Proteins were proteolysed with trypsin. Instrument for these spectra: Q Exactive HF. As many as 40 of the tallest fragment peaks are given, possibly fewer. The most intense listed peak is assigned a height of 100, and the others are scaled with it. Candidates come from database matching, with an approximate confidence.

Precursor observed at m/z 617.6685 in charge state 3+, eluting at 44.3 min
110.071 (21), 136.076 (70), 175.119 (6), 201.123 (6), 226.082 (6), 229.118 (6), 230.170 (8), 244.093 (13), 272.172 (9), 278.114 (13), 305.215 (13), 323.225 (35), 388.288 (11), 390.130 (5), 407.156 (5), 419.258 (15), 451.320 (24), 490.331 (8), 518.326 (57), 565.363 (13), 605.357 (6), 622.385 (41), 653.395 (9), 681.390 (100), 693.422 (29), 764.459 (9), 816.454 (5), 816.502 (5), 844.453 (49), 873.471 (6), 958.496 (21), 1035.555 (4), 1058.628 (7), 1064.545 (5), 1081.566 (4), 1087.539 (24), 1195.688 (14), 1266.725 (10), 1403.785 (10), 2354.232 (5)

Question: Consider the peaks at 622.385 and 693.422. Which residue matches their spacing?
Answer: Taking the difference yields 71.037, in agreement with alanine (A), residue mass 71.037.

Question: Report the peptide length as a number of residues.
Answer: Length: 11 residues.

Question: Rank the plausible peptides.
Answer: (tmtpro)-NVYYNEAAGNK(tmtpro)
Chance of being right: 0.99

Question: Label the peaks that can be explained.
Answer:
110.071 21 ?
136.076 70 immonium Y
175.119 6 ?
201.123 6 ?
226.082 6 int(NE-H2O)
229.118 6 ?
230.170 8 ?
244.093 13 int(NE)
272.172 9 ?
278.114 13 int(YN)
305.215 13 cleaved tag
323.225 35 ?
388.288 11 ?
390.130 5 ?
407.156 5 int(YNE)
419.258 15 b1
451.320 24 y1
490.331 8 a2
518.326 57 b2
565.363 13 y2
605.357 6 y3-NH3
622.385 41 y3
653.395 9 a3
681.390 100 b3
693.422 29 y4
764.459 9 y5
816.454 5 a4
816.502 5 ?
844.453 49 b4
873.471 6 ?
958.496 21 b5
1035.555 4 ?
1058.628 7 ?
1064.545 5 ?
1081.566 4 ?
1087.539 24 b6
1195.688 14 ?
1266.725 10 ?
1403.785 10 ?
2354.232 5 ?

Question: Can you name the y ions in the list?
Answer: y1, y2, y3, y4 and y5.

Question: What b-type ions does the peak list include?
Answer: b1, b2, b3, b4, b5 and b6.

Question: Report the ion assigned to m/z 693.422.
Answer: The ion observed at m/z 693.422 is y4. It represents the last 4 residues (AGNK), charge 1+.